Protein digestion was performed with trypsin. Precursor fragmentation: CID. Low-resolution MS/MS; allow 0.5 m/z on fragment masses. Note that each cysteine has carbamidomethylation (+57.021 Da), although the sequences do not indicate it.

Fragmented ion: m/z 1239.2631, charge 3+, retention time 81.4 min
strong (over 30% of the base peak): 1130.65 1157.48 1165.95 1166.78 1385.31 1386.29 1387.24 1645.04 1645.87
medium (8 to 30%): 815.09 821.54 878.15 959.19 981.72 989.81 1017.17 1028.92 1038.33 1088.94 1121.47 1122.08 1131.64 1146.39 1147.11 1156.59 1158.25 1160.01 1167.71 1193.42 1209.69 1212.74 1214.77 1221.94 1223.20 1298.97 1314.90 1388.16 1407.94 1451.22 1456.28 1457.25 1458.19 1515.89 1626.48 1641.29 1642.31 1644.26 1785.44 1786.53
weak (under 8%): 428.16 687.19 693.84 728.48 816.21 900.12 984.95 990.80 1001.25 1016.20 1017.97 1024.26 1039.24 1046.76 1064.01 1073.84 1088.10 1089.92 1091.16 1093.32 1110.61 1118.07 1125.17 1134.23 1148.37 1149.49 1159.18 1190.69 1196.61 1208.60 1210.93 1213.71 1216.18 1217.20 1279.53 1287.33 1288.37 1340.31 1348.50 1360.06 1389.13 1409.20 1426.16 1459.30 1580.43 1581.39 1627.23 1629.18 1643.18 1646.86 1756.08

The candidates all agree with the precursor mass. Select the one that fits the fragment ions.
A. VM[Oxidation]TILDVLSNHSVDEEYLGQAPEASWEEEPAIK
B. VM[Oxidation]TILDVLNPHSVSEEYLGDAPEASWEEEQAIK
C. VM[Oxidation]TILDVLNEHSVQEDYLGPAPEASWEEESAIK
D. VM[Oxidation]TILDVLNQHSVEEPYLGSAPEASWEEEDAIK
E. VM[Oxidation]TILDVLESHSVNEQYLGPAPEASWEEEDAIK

VM[Oxidation]TILDVLSNHSVDEEYLGQAPEASWEEEPAIK, option A. Matched b and y ion counts: 31 for A, 6 for B, 5 for C, 6 for D and 8 for E.

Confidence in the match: near certain
Fragment assignments: 428.16 y4, 815.09 y7 +EEE, 1001.25 y8 +W, 1288.37 y11 +EAS, 1385.31 y12 +P, 1456.28 y13 +A, 1641.29 y15 +GQ, 878.15 y16²⁺ +L, 959.19 y17²⁺ +Y, 1088.94 y19²⁺ +EE, 1146.39 y20²⁺ +D, 1407.94 y25²⁺, 981.72 b17²⁺, 1038.33 b18²⁺ +L, 1130.65 b20²⁺ +GQ, 1165.95 b21²⁺ +A, 1214.77 b22²⁺ +P, 1314.90 b24²⁺ +EA, 1451.22 b26²⁺ +SW, 1515.89 b27²⁺ +E, 1645.04 b29²⁺ +EE, 1785.44 b32²⁺ +PAI, 1028.92 b18-H2O²⁺, 1121.47 b20-H2O²⁺, 1386.29 y12 M+1, 1457.25 y13 M+1, 1642.31 y15 M+1